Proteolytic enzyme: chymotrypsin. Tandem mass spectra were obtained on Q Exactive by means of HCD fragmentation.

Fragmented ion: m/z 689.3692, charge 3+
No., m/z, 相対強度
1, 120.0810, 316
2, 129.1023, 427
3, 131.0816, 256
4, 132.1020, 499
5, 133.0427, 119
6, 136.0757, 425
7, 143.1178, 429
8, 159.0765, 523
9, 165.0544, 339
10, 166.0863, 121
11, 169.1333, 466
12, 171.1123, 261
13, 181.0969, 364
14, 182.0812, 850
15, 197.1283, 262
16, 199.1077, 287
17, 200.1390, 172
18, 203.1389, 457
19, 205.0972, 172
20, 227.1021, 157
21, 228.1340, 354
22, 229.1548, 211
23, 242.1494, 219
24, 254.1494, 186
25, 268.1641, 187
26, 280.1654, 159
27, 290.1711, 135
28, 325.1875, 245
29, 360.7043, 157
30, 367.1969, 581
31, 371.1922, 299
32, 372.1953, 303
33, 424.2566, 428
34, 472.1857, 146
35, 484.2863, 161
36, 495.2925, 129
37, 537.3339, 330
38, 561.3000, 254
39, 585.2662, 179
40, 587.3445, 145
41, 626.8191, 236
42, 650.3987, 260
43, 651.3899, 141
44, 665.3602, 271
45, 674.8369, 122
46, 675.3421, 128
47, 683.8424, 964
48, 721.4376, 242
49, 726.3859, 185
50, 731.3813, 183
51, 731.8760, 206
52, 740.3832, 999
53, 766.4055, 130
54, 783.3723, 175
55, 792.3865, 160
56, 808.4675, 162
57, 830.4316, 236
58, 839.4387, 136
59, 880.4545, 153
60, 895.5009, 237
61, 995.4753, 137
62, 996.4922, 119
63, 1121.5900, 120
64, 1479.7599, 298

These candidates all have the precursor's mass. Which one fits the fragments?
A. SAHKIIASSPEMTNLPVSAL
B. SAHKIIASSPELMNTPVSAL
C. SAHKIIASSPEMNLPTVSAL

C, which is SAHKIIASSPEMNLPTVSAL.

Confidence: 0.99
Fragment matches:
a2: 131.0816
y1: 132.1020
b2: 159.0765
y2: 203.1389
y3: 290.1711
int(NLP): 325.1875
int(PEMN): 472.1857
b11^2+: 561.3000
int(PEMNL): 585.2662
y6: 587.3445
b12^2+: 626.8191
b6: 650.3987
b13-H2O^2+: 674.8369
b13-H2O^2+ 13C: 675.3421
b13^2+: 683.8424
b7: 721.4376
b14-H2O^2+: 731.3813
b14-NH3^2+: 731.8760
b14^2+: 740.3832
b8: 808.4675
b16-H2O^2+: 830.4316
b16^2+: 839.4387
b17-NH3^2+: 880.4545
b9: 895.5009
b11: 1121.5900
b14: 1479.7599